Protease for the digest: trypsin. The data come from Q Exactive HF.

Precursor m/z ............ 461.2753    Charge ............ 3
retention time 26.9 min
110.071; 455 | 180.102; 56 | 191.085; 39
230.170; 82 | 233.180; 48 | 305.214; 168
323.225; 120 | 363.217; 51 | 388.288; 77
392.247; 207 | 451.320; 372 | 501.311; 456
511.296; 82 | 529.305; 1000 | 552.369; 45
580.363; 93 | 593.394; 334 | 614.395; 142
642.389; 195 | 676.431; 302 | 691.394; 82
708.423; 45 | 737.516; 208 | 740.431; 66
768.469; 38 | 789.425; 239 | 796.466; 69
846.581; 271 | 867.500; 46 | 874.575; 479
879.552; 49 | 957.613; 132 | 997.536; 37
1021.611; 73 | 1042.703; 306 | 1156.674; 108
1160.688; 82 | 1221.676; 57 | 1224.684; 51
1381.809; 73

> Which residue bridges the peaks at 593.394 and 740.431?
gap=147.037; residue=methionine (M) with oxidation; residue mass=147.035

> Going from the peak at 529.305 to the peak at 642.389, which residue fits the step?
The match is leucine or isoleucine (L/I): gap 113.084, residue mass 113.084.

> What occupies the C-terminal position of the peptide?
It is lysine (K).

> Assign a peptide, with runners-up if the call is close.
- [TMTpro]-SHIM[Oxidation]AAK[TMTpro], probability 99%

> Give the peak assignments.
Imm-H	110.07
cleaved tag	305.21
b1	392.25
y1	451.32
a2	501.31
b2-H2O	511.30
b2	529.31
y3	593.39
a3	614.40
b3	642.39
y4-CH4SO	676.43
y4	740.43
b4	789.43
b5-CH4SO	796.47
b6-CH4SO	867.50
precursor	1381.81

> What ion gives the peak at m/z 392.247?
m/z 392.247, ion b1, the first residue (S), charge 1+.

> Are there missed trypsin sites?
None were missed.